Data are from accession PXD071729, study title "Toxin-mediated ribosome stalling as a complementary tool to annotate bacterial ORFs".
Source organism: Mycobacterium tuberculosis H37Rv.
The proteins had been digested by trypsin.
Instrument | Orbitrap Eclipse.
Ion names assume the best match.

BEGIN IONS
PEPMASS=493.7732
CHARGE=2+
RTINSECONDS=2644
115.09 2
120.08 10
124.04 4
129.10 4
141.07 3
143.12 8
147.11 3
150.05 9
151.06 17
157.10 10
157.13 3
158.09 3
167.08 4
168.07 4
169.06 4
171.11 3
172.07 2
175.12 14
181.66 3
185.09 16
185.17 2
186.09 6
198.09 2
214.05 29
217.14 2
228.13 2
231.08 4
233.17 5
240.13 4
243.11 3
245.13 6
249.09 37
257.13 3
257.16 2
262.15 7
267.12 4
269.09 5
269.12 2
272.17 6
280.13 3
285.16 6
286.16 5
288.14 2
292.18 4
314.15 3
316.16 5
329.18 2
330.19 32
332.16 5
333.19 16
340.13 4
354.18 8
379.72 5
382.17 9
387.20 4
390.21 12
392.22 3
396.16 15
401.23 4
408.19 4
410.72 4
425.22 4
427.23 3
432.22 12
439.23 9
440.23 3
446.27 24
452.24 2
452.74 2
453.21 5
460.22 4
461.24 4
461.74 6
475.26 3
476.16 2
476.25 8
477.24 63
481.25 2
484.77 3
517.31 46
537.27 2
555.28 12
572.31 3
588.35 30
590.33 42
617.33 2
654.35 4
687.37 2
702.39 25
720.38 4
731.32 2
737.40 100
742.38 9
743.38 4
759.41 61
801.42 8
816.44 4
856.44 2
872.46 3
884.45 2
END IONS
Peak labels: {"y1 +R": 175.12, "y2 +S": 262.15, "y3 +A": 333.19, "y4 +L": 446.27, "y5 +A": 517.31, "y6 +A": 588.35, "y7 +N": 702.39, "y8 +G": 759.41, "b3 +GGL": 228.13, "b4 +G": 285.16, "y1-NH3": 158.09, "y2-NH3": 245.13, "y3-NH3": 316.16, "y6-NH3++": 286.16, "y8-NH3": 742.38, "b5-NH3": 382.17, "b6-NH3": 453.21, "a4": 257.16, "prec-H2O++": 484.77, "internal GNA": 243.11, "internal NAA": 257.13, "internal GNAA": 314.15}
Best match: GGLGNAALASR 0.99
PTMs: none; Theoretical neutral mass: 985.5305 Da; Explained intensity: 31%; Bonds covered: 8 of 10; Organism: Mycobacterium tuberculosis
Likely also present: ANFVYGSTK/2 at m/z 493.75, with y1 147.11, b2 186.09, y4 392.22, b4 432.22, y5 555.28, y6 654.35, y7 801.42